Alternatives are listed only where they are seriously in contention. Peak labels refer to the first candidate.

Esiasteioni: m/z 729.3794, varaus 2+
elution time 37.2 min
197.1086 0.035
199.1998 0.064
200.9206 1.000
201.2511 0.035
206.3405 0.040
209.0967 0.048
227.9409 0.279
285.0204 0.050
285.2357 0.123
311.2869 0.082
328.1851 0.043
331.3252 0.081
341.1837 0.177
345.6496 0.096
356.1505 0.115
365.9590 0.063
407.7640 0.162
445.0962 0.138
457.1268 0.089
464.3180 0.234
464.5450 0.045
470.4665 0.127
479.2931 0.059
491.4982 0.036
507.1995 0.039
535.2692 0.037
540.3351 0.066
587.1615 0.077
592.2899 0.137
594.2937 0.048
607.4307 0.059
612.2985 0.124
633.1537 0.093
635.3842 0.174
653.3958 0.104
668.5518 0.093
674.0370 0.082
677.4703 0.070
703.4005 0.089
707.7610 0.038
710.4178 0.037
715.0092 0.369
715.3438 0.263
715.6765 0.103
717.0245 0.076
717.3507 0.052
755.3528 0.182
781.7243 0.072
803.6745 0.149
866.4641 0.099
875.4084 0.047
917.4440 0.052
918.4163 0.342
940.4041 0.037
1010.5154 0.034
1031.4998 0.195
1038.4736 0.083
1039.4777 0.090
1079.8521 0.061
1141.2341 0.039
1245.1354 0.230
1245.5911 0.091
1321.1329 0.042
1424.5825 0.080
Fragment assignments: 328.1851: b3; 535.2692: y5; 540.3351: b5; 592.2899: y6; 703.4005: b6; 755.3528: y7; 866.4641: b7; 918.4163: y8; 1010.5154: b9; 1031.4998: y9; 1245.5911: y11
Sequence: IVN[Deamidated]VLYYGSDSVK
Posterior probability: 99%
Calculated mass: 1456.7450 Da
Precursor mass error: -0.5 ppm
Intensity explained: 18%
Bonds covered: 8 of 12
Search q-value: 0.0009
Protein match: Uncharacterized protein (A0A8R2M8Z2)
Protein positions: 107-119
Organism: Bombyx mori
Precursor neutral mass: 1456.744 Da
Order not fixed by the main ion series: I1-V2, D10-K13

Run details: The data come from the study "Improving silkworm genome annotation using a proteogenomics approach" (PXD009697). The sample is from Bombyx mori. Enzymatic digestion was performed using trypsin. Instrument used: LTQ Orbitrap.